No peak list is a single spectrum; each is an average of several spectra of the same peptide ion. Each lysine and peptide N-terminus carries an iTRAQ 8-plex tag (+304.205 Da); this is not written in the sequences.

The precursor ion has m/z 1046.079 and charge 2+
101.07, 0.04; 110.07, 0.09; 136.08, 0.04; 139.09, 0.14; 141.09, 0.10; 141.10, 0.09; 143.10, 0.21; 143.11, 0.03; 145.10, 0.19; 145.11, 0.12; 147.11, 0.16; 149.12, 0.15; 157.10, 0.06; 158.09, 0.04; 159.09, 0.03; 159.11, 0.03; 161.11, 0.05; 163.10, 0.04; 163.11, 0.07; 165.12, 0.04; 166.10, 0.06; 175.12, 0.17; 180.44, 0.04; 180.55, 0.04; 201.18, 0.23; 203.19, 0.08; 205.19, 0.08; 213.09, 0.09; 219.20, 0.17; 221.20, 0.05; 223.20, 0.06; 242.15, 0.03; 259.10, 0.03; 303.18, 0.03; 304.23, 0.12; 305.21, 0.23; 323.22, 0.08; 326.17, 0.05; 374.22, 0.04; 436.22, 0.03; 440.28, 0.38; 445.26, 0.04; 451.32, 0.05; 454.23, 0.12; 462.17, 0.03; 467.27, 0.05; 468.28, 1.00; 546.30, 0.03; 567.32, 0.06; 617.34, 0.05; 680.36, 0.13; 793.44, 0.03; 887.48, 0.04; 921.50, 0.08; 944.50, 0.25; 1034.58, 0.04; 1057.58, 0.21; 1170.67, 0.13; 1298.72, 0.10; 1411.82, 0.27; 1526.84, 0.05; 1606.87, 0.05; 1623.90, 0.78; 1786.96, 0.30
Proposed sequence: YPDLQIIGGNVATAAGAR (confidence 99%)
Formula: C85[13C]7H151N26[15N]O28
From protein: Inosine-5'-monophosphate dehydrogenase (guaB, P0ADG7)
Location: 268-285
Species: Escherichia coli
Peak identities: Q immonium 101.07 | Y immonium 136.08 | y_1-NH3 158.09 | y_1 175.12 | internal PD 213.09 | internal LQ 242.15 | y_3 303.18 | whole tag 305.21 | internal PDL 326.17 | y_4 374.22 | a_1 440.28 | y_5 445.26 | internal PDLQ 454.23 | b_1 468.28 | y_6 546.30 | internal PDLQI 567.32 | y_7 617.34 | b_3 680.36 | b_4 793.44 | y_10 887.48 | b_5 921.50 | y_11 944.50 | b_6 1034.58 | y_12 1057.58 | y_13 1170.67 | y_14 1298.72 | y_15 1411.82 | y_16 1526.84 | y_17-NH3 1606.87 | y_17 1623.90

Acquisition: The sample is from Escherichia coli. Spectra were acquired by HCD fragmentation.